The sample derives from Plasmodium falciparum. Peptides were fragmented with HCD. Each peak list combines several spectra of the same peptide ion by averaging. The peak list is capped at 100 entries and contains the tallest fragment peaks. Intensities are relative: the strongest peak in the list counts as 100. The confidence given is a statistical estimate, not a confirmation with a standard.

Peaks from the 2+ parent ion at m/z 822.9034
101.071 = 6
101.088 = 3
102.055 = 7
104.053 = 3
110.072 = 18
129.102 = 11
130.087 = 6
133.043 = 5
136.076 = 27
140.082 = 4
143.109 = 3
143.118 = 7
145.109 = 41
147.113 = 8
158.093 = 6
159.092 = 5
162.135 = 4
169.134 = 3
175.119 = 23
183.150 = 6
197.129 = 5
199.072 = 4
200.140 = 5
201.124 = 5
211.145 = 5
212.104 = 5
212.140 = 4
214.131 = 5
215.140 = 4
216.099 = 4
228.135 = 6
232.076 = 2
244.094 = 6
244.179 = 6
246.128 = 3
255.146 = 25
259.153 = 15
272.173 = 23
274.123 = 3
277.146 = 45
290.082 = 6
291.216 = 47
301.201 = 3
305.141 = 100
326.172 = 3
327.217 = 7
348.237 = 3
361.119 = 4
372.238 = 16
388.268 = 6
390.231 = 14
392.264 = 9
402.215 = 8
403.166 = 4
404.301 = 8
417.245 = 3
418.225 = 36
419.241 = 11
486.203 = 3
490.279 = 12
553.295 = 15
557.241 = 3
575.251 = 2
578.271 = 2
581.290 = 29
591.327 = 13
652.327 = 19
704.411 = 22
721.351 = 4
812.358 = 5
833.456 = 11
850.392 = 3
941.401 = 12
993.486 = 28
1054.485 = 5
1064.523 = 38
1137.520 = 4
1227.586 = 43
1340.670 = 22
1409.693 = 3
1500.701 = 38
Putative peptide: [+144.1021]-C[+57.0215]IYAC[+57.0215]ELTAFPR
Conf.: 0.99
Could also be: none close
Elemental formula: C70[13C]3H113N18[15N]O20S2 | Calculated mass: 1643.7922 Da | Bonds covered: 11 of 11 | Stretches of unproven order: none
Peak assignments: b1 (305.141), a1 (277.146), y10 (1227.586), tag ion (145.109), y9 (1064.523), b2 (418.225), b3 (581.290), y8 (993.486), Y immonium (136.076), y2-NH3 (255.146), y2 (272.173), y1 (175.119), y6 (704.411), y11 (1340.670), b4 (652.327), a3 (553.295), a2 (390.231), y5 (591.327), y4 (490.279), b6 (941.401), y7 (833.456), y3 (419.241), y3-NH3 (402.215), E immonium (102.055), y1-NH3 (158.093), int C[+57.0215]E (290.082), b5 (812.358), C(cam) immonium (133.043), int LT-H2O (197.129), b7 (1054.485), int LT (215.140), int AC[+57.0215]E (361.119), b8-H2O (1137.520), int C[+57.0215]EL (403.166), int AC[+57.0215] (232.076)